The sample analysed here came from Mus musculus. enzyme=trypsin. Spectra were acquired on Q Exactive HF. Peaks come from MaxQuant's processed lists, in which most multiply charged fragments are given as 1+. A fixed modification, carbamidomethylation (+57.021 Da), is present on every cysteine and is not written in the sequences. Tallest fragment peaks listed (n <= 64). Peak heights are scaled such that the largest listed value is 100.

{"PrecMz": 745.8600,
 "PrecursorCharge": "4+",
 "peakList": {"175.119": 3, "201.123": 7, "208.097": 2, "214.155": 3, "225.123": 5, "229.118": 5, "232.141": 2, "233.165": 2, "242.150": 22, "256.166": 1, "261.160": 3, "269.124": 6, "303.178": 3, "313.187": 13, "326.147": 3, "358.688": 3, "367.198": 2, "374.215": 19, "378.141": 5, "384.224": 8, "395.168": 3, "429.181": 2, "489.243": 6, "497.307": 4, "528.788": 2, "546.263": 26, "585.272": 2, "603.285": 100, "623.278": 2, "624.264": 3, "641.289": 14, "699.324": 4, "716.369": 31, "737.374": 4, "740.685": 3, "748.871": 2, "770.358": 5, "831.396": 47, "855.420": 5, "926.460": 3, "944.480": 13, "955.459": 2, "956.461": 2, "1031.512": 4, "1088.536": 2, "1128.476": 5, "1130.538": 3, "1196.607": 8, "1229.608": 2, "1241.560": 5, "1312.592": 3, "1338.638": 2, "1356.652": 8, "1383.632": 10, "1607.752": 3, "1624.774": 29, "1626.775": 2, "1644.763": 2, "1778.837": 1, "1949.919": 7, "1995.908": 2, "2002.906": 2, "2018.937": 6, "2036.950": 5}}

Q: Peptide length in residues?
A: 31 residues long.

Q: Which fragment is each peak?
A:
175.119: y(1)+ +R
232.141: y(2)+ +G
303.178: y(3)+ +A
374.215: y(4)+ +A
489.243: y(5)+ +D
546.263: y(6)+ +G
603.285: y(7)+ +G
716.369: y(8)+ +L
358.688: y(8)++
831.396: y(9)+ +D
944.480: y(10)+ +L
1031.512: y(11)+ +S
1088.536: y(12)+ +G
1356.652: y(15)+ +PGN
242.150: b(2)+ +LQ
313.187: b(3)+ +A
384.224: b(4)+ +A
497.307: b(5)+ +L
855.420: b(8)+ +DNE
926.460: b(9)+ +A
1196.607: b(12)+ +GGR
1624.774: b(16)+
1778.837: b(18)+ +PG
1949.919: b(20)+ +NG
2036.950: b(21)+ +S
585.272: y(7)-H2O+
1338.638: y(15)-H2O+
225.123: b(2)-NH3+
367.198: b(4)-NH3+
1607.752: b(16)-NH3+
2018.937: b(21)-H2O+
214.155: a(2)+
201.123: internal SL
229.118: internal LD
256.166: internal AAL
269.124: internal PGN
326.147: internal PGNG
429.181: internal PAME

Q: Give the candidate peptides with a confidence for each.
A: LQAALDNEAGGRPAMEPGNGSLDLGGDAAGR, probability 0.99

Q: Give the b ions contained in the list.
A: b2, b3, b4, b5, b8, b9, b12, b16, b18, b20 and b21.

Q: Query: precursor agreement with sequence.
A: The calculated m/z equals 745.8599; accordingly, the error equals +0.1 ppm.

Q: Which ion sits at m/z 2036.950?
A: For m/z 2036.950, the assignment is b(21)+: the first 21 residues (LQAALDNEAGGRPAMEPGNGS), charge 1+.